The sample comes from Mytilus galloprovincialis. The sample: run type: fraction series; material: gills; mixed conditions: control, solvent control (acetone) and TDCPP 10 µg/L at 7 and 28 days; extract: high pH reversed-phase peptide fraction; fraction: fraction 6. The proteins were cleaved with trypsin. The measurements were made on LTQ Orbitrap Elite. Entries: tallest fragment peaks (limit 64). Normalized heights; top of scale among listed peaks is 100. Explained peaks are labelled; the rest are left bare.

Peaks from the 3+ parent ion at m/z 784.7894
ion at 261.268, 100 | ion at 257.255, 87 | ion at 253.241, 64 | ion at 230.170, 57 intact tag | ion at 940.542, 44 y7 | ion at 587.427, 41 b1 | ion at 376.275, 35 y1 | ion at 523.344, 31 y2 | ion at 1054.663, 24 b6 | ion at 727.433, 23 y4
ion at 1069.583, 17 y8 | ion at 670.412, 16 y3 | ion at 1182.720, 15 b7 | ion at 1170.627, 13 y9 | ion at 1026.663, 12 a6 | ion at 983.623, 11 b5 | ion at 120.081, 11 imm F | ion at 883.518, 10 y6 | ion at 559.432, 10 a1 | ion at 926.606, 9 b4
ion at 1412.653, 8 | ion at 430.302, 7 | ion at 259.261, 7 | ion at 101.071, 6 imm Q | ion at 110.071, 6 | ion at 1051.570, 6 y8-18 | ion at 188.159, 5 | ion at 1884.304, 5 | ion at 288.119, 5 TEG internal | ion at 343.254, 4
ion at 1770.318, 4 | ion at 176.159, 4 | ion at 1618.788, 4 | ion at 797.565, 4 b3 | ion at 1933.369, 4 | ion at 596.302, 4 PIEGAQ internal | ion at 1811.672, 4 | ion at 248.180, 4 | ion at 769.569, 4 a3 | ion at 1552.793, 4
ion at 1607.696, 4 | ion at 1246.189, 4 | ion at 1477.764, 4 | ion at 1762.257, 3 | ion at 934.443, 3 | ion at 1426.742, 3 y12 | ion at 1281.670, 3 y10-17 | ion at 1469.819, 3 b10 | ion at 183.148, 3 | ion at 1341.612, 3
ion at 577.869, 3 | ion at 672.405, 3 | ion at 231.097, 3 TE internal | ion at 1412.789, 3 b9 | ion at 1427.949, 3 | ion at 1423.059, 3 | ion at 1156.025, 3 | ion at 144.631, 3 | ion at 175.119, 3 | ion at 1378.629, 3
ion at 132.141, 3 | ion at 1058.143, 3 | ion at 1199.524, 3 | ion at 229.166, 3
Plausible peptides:
1. (tmt)-K(tmt)PIEGAQTEGVGGFFK(tmt) (99%)
Modifications: a TMT 6/10/11-plex tag on the N-terminus, a TMT 6/10/11-plex tag on K1 and a TMT 6/10/11-plex tag on K16; Chemical formula: C100[13C]12H177N22[15N]3O29; Precursor error: +0.3 ppm; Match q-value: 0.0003; Protein match: Vacuolar protein sorting-associated protein 13A/C (MGAL_10B034658, A0A8B6GVV3); Protein's organism: Mytilus galloprovincialis; Neutral mass: 2351.346 Da; Order taken from the database: P2-I3, V11-G12